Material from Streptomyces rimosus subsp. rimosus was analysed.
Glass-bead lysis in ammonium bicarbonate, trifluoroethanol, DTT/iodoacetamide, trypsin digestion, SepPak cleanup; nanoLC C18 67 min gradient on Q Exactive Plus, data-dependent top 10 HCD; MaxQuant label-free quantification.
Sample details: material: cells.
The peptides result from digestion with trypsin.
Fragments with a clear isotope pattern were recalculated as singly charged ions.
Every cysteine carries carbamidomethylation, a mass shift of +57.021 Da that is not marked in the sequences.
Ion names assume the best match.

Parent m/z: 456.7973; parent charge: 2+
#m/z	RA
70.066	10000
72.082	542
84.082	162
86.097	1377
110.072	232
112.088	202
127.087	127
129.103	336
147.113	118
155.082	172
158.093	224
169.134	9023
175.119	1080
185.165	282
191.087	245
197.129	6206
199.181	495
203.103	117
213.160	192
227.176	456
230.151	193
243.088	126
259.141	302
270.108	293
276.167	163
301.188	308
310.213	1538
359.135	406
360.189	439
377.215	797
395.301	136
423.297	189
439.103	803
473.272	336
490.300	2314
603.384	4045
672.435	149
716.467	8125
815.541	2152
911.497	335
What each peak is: y1 +R = 175.119 | y2 +T = 276.167 | y3 +T = 377.215 | y4 +L = 490.300 | y5 +I = 603.384 | y6 +I = 716.467 | y7 +V = 815.541 | b2 +PV = 197.129 | b3 +I = 310.213 | b4 +I = 423.297 | y1-NH3 = 158.093 | y2-NH3 = 259.141 | y3-NH3 = 360.189 | y4-NH3 = 473.272 | a2 = 169.134 | a4 = 395.301 | int. VI-CO = 185.165 | int. II-CO = 199.181 | int. TT = 203.103 | int. VI = 213.160 | int. II = 227.176 | imm(P) = 70.066 | imm(V) = 72.082 | imm(L/I) = 86.097 | imm(R-NH3) = 112.088
Top candidate: PVIILTTR
Certainty: almost certain
Modified residues: none; Formula: C42H77N11O11; Precursor error: -0.4 ppm; Intensity explained: 93%; Cleavages seen: 7 of 7; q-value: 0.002; From protein: Nitroreductase (SRIMR7_00860, A0ABY3YWQ8); Precursor neutral mass: 911.580 Da; Peptide ends: one end was not made by the enzyme; Order not fixed by the main ion series: none